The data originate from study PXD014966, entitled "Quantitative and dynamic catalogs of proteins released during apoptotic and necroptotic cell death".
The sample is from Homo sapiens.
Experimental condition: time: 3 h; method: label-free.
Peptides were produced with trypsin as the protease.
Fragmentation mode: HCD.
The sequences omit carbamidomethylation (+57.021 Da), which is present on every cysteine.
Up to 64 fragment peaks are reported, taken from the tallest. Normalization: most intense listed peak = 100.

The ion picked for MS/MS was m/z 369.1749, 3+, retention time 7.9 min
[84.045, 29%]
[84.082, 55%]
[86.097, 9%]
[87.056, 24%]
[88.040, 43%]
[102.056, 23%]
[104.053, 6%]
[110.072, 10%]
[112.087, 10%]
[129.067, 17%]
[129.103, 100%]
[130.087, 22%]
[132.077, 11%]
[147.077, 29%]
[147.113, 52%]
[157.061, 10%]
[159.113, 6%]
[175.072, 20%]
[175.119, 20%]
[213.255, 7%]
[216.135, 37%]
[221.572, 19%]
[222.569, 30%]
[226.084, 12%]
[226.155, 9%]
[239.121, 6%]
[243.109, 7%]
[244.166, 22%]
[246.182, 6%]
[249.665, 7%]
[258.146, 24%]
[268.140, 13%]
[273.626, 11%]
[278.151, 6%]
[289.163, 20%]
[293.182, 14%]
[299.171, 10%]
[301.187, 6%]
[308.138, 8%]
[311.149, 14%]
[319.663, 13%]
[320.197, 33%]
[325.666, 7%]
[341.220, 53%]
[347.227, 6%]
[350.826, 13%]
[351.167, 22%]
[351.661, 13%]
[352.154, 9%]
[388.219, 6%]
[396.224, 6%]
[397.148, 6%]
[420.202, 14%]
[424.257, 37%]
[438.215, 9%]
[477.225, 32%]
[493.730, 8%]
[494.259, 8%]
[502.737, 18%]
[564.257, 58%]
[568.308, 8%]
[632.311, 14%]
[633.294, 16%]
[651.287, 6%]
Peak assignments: [(147.113, "y1 +K"), (244.166, "y2 +P"), (301.187, "y3 +G"), (388.219, "y4 +S"), (438.215, "y8^2"), (502.737, "y9^2 +E"), (129.103, "y1-H2O"), (130.087, "y1-NH3"), (226.155, "y2-H2O"), (493.730, "y9-H2O^2"), (84.045, "imm(E-H2O)"), (84.082, "imm(K-NH3)"), (88.040, "imm(D)"), (102.056, "imm(E)"), (112.087, "imm(R-NH3)")]
Peptide candidates:
* TERDESSGPK	strong
PTMs: none
Monoisotopic mass: 1104.5047 Da
Explained intensity: 34%
Bond coverage: 6 of 9
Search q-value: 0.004
Precursor neutral mass: 1104.503 Da